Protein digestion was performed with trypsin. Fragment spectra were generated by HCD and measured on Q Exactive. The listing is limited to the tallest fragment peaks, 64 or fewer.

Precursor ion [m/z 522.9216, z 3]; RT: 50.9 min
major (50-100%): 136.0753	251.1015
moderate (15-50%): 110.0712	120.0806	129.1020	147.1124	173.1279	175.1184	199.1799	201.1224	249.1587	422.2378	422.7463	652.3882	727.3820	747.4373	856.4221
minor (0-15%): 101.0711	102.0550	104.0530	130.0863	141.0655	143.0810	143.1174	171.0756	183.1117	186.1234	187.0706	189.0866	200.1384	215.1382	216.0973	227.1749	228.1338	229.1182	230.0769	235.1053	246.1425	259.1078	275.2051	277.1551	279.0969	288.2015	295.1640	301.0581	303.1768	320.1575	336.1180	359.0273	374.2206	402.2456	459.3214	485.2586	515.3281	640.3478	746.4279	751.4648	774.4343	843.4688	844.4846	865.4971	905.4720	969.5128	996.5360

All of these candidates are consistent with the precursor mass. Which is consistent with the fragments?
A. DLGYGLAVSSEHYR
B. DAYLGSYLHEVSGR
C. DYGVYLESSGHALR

Candidate C, DYGVYLESSGHALR. b and y ion matches: 2 for A, 2 for B and 9 for C.

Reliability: near certain, 99%
Peak assignments:
y1	175.1184
y2	288.2015
y6	640.3478
y7	727.3820
y8	856.4221
y9	969.5128
y9^2	485.2586
b2	279.0969
b3	336.1180
a2	251.1015
internal-YGV	320.1575
immonium E	102.0550
immonium H	110.0712
immonium Y	136.0753